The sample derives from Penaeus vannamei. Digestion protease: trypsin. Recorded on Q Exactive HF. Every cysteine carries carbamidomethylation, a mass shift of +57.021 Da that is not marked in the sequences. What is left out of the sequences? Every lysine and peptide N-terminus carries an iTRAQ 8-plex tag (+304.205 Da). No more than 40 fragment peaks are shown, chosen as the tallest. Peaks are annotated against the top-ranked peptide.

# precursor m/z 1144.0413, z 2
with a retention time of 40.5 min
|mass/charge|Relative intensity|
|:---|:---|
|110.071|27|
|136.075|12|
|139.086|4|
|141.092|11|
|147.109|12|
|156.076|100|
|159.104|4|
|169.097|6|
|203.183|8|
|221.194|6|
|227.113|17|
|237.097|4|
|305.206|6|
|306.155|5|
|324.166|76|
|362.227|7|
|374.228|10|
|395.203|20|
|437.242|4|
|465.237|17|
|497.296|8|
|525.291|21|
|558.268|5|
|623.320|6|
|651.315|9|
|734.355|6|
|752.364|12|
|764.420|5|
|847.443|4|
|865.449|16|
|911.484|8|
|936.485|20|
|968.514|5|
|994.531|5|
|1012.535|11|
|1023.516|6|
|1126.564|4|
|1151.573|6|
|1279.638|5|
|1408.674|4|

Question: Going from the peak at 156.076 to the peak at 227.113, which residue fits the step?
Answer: Difference 71.037, in line with alanine (A) (residue mass 71.037).

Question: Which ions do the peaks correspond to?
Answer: 110.071 = immonium H, 136.075 = immonium Y, 156.076 = y1+, 169.097 = AP internal, 227.113 = y2+, 306.155 = y3-H2O+, 324.166 = y3+, 395.203 = y4+, 437.242 = a1+, 465.237 = b1+, 558.268 = y5+, 623.320 = a2+, 651.315 = b2+, 734.355 = b3-H2O+, 752.364 = b3+, 847.443 = b4-H2O+, 865.449 = b4+, 936.485 = b5+, 1023.516 = b6+, 1151.573 = b7+, 1279.638 = b8+, 1408.674 = b9+

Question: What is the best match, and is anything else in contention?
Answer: CWTLASQQETGYYAPAH
Confidence: 0.99

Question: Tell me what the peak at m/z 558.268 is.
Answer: m/z: 558.268 | Ion: y5+ | Description: the last 5 residues (YAPAH), charge 1+

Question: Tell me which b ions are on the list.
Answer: b1, b2, b3, b4, b5, b6, b7, b8 and b9.